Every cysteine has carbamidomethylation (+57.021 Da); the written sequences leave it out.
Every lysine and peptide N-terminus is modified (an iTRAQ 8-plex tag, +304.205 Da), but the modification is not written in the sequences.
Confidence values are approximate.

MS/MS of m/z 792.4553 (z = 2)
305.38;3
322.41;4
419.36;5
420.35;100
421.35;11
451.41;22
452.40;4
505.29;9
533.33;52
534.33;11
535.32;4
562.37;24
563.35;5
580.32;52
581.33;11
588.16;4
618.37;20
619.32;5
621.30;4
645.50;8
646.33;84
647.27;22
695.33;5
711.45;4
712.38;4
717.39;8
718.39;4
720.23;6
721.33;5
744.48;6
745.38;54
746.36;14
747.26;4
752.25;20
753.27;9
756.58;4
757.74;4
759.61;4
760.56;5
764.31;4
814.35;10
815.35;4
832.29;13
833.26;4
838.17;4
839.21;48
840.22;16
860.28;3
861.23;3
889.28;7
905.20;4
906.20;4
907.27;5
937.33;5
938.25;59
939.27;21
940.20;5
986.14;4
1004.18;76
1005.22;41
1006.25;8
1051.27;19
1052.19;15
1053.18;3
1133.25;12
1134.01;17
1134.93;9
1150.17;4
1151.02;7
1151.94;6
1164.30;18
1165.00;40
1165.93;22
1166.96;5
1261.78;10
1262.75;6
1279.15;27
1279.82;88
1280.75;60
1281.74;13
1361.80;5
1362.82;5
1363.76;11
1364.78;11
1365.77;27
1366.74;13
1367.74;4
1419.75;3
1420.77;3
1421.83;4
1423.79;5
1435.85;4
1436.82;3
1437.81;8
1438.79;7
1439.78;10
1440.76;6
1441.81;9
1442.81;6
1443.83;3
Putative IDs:
1) DLIVSGDEK - confident
Error: -4.2 ppm | Intensity explained: 49% | Bond coverage: 7 of 8 | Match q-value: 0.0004 | Source protein: Gem-associated protein 5 (Gemin5, D3ZGD0) | Residues: 123-131 | Neutral mass: 1582.896 Da
Labelled peaks: 451.41 y1, 580.32 y2, 695.33 y3, 752.25 y4, 839.21 y5, 938.25 y6, 1051.27 y7, 533.33 b2, 646.33 b3, 745.38 b4, 832.29 b5, 562.37 y2-18, 814.35 b5-18, 505.29 a2, 618.37 a3, 717.39 a4, 420.35 b1 or y5^2, 452.40 y1+i, 534.33 b2+i, 581.33 y2+i, 647.27 b3+i, 746.36 b4+i, 753.27 y4+i, 815.35 b5-18+i, 833.26 b5+i, 840.22 y5+i, 939.27 y6+i, 1052.19 y7+i

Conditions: The sample is from Rattus rattus. Conditions of this sample: material: INS-1E insulinoma cells; strain: INS-1E. The peptides result from digestion with trypsin. Mass spectrometer LTQ Orbitrap Velos, fragmentation CID. Fragment m/z values are accurate only to about 0.5.